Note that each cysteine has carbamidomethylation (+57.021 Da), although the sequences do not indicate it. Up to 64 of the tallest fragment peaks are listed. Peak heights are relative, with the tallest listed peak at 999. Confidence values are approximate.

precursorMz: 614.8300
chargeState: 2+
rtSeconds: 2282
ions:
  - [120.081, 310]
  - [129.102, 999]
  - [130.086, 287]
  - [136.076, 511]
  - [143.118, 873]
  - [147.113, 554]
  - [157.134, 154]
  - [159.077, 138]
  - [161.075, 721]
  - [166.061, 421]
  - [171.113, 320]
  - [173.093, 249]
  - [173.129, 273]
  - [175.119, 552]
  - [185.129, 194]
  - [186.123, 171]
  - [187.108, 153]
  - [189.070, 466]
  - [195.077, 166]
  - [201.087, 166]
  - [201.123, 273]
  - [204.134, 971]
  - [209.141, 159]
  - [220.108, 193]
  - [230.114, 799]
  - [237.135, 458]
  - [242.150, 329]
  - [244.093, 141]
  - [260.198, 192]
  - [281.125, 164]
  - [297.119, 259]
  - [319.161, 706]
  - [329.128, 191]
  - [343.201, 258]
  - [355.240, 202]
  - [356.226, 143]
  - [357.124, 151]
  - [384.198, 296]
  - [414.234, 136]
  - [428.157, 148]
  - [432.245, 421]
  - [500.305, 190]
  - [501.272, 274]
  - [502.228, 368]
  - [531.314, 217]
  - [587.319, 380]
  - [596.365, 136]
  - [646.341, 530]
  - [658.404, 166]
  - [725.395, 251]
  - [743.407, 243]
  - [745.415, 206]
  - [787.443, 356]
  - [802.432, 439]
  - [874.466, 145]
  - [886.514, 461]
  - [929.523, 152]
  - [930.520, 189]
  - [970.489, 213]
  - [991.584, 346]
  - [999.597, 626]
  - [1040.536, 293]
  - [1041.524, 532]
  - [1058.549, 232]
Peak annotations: 147.113 [y1] | 204.134 [y2] | 319.161 [y3] | 432.245 [y4] | 531.314 [y5] | 646.341 [y6] | 745.415 [y7] | 802.432 [y8] | 1058.549 [y11] | 171.113 [b2] | 242.150 [b3] | 129.102 [y1-H2O] | 130.086 [y1-NH3] | 186.123 [y2-H2O] | 187.108 [y2-NH3] | 414.234 [y4-H2O] | 970.489 [y10-NH3] | 1040.536 [y11-H2O] | 1041.524 [y11-NH3] | 143.118 [a2]
Peptide: GIANAGVDVIN[Deamidated]GK
Estimated confidence: 99%
Modified residues: deamidation on N11; Chemical formula: C52H89N15O19; Error: -0.4 ppm; Matched intensity: 40%; Bond coverage: 10 of 12; Observed mass: 1227.645 Da; Stretches of unproven order: G1-I2, N4-A5

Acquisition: Sample details: organism: Metallosphaera javensis; material: whole cells; treatment: none (host monoculture). Digestion protease: trypsin. Instrument and fragmentation method: Orbitrap Exploris 480, HCD.